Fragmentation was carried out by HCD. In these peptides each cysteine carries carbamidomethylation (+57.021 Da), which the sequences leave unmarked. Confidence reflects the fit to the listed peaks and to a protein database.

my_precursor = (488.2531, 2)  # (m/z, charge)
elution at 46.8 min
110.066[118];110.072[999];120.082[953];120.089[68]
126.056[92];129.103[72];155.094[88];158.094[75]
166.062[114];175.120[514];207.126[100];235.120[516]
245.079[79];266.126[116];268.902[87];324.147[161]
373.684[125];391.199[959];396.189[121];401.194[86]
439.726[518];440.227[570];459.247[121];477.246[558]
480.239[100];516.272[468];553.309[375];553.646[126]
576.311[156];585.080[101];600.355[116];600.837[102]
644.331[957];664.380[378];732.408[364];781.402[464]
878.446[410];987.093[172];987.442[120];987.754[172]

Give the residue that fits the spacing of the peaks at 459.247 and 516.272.
The gap equals 57.025 and corresponds to glycine (G), which has a residue mass of 57.021.

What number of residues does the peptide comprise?
The peptide has 8 residues.

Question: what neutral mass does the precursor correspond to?
Subtract 1.00728 from the m/z and multiply the result by 2: 974.492 Da.

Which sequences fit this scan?
PPHQGFHR [secure]

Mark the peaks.
m/z 110.072: imm(H)
m/z 120.082: imm(F)
m/z 158.094: y1-NH3
m/z 175.120: y1
m/z 207.126: int. PH-CO
m/z 235.120: int. PH
m/z 266.126: int. HQ
m/z 391.199: y6++
m/z 401.194: b7++
m/z 439.726: y7++
m/z 440.227: y7++ isotope
m/z 459.247: y3
m/z 516.272: y4
m/z 644.331: y5
m/z 878.446: y7

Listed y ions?
y1, y3, y4, y5, y6 and y7.

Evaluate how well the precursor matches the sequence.
The computed m/z is 488.2490; the error is therefore +8.4 ppm.